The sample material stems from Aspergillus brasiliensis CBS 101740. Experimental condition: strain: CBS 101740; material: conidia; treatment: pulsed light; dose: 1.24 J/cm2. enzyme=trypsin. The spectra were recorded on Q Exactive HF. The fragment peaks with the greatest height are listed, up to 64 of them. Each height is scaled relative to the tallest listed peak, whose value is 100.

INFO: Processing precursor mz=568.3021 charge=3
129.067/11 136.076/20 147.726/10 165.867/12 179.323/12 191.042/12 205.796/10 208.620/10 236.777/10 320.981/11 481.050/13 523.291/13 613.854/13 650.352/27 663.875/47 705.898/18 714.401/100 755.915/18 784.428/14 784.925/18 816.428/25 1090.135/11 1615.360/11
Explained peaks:
  714.401 y13^2
  663.875 y12^2
  816.428 y15^2
  784.925 y15-64^2 iso1
  705.898 y13-17^2
  784.428 y15-64^2
  129.067 b2
Candidates, best first: {"AGM(ox)TTVVRDLDRPGAK": 0.90}
PTMs: oxidation on M3 | Theoretical neutral mass: 1701.8832 Da | Bond coverage: 4 of 15 | Protein: Large ribosomal subunit protein uL3 (ASPBRDRAFT_192519, A0A1L9UXM0) | Location: 76-91 | Taxon: Aspergillus brasiliensis | Residues whose order the peaks leave open: T5-K16